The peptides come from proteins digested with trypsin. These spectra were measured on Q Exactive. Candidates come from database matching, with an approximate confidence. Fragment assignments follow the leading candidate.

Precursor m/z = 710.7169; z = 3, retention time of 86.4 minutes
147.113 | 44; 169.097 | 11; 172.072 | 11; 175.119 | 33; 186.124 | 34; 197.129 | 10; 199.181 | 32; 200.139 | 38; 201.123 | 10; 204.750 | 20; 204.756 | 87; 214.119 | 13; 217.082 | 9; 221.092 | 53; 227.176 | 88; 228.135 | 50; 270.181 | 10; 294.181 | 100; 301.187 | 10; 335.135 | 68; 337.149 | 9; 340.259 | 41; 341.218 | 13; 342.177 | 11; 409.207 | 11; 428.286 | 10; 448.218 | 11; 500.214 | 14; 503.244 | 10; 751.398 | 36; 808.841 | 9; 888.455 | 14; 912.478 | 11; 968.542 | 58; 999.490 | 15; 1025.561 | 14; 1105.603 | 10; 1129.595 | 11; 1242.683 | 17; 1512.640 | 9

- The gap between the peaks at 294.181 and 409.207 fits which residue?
  The spacing of 115.026 matches aspartate (D), whose residue mass is 115.027.

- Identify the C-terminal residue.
  Lysine (K).

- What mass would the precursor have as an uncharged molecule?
  The neutral mass is 2129.129 Da, from (m/z − 1.00728) × 3.

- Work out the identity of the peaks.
  y1 (147.113), y2 (294.181), y3 (409.207), y7 (751.398), y10 (1129.595), b2 (221.092), b3 (335.135), b4 (448.218), b9 (888.455), b12 (1242.683), y9-NH3 (999.490), internal VAG (228.135), internal GVL (270.181), internal AGVL (341.218), internal NLN (342.177)

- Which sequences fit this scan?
    YGNLNVAGVLIQHGATIDFK, 0.99

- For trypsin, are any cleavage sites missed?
  The peptide contains none.

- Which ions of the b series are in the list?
  b2, b3, b4, b9 and b12.